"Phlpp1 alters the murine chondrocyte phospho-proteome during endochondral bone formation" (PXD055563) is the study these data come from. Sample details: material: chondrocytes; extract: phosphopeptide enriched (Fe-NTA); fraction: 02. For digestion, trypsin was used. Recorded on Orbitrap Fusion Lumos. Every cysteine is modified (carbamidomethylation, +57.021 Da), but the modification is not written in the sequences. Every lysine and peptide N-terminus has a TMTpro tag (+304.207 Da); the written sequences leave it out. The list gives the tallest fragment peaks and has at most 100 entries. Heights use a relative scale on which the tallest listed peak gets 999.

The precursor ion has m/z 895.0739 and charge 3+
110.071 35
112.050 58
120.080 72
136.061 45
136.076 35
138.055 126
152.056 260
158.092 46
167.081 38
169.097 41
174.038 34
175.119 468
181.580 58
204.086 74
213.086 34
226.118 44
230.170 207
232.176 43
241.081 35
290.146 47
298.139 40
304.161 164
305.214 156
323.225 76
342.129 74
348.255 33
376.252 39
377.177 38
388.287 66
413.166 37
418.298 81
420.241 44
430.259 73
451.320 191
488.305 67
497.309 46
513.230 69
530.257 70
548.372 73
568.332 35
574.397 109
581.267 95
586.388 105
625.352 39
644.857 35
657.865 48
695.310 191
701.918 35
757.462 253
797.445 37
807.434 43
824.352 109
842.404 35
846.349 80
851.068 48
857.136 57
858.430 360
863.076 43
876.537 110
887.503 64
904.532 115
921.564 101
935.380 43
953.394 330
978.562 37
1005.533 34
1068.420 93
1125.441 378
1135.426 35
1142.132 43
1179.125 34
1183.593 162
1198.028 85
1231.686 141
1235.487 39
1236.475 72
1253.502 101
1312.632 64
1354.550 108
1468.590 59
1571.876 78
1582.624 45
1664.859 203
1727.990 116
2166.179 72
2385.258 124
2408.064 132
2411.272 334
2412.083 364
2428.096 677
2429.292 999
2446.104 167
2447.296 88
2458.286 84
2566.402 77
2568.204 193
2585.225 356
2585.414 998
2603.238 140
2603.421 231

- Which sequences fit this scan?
  IRNS(ph)FVNNTQGDEENGFSDR, probability 99%

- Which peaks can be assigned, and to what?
  imm. F at 120.080, y1-17 at 158.092, y1 at 175.119, y2 at 290.146, intact tag at 305.214, y3 at 377.177, b1 at 418.298, b2 at 574.397, y5 at 581.267, y6 at 695.310, b4-98 at 757.462, y7 at 824.352, b5-98 at 904.532, y8-18 at 935.380, y8 at 953.394, y9 at 1068.420, y10 at 1125.441, b8-98 at 1231.686, y11-18 at 1235.487, y11-17 at 1236.475, y11 at 1253.502, b8-17 at 1312.632, y12 at 1354.550, y13 at 1468.590, y14 at 1582.624

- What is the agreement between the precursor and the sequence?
  +0.1 ppm, based on a calculated m/z of 895.0738.

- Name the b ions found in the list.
  b1 and b2.

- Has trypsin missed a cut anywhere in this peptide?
  The missed-cleavage count is 1, with no cut after R2.

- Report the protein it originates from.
  Rho GTPase-activating protein 5 (Arhgap5, P97393), residues 1122 to 1141.